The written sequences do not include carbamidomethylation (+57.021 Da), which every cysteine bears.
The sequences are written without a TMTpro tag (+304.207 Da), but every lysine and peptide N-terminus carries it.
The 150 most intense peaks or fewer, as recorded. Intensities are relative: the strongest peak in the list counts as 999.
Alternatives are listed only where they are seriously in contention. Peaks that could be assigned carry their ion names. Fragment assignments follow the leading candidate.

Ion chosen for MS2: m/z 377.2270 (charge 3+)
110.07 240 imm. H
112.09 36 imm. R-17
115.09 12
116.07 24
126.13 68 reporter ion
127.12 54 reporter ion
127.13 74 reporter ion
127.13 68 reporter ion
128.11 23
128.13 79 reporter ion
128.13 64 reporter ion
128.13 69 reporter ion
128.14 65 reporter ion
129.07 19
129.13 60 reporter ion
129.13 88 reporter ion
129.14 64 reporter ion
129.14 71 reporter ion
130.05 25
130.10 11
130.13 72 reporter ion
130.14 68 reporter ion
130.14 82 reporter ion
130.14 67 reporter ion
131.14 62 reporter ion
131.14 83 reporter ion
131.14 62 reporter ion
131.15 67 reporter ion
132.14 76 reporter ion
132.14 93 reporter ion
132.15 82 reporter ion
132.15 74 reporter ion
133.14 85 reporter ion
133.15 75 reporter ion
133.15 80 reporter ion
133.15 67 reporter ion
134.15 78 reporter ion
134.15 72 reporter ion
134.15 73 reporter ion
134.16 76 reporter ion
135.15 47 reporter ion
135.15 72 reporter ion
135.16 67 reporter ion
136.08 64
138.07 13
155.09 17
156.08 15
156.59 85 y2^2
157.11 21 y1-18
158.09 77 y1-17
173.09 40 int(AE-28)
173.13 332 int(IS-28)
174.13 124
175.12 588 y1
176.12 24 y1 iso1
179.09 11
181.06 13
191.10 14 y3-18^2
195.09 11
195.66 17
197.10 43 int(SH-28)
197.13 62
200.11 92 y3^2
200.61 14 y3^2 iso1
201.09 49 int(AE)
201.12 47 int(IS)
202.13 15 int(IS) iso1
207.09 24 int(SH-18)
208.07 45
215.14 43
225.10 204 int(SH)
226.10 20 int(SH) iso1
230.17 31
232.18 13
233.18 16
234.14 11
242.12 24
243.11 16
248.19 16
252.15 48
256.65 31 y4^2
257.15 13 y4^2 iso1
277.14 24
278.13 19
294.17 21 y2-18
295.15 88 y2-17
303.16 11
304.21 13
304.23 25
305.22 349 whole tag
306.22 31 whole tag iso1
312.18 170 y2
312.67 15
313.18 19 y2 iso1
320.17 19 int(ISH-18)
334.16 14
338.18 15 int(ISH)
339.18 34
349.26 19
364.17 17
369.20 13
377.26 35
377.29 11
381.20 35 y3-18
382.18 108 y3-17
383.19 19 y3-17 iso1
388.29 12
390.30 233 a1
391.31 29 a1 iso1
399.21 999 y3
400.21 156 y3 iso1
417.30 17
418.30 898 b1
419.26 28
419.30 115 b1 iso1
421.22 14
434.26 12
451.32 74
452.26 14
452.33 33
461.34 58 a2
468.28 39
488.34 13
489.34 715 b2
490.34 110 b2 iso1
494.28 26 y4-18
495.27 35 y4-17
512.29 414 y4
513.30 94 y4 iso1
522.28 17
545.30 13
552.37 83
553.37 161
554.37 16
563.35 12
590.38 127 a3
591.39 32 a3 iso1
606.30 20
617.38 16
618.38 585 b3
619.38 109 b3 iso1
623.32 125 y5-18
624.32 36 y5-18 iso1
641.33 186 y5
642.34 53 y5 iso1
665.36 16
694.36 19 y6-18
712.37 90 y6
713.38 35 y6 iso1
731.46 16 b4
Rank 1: LAEISHR - 99%
Formula: C43[13C]7H85N13[15N]2O14 | Mass error: +1.4 ppm | Matched intensity: 87% | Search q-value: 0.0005 | Residues the ladder does not order: none

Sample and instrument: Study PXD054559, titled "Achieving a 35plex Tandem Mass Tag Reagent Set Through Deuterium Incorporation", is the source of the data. Source species: Homo sapiens. The sample: material: cells. The digest was prepared with trypsin. The fragments were produced by HCD.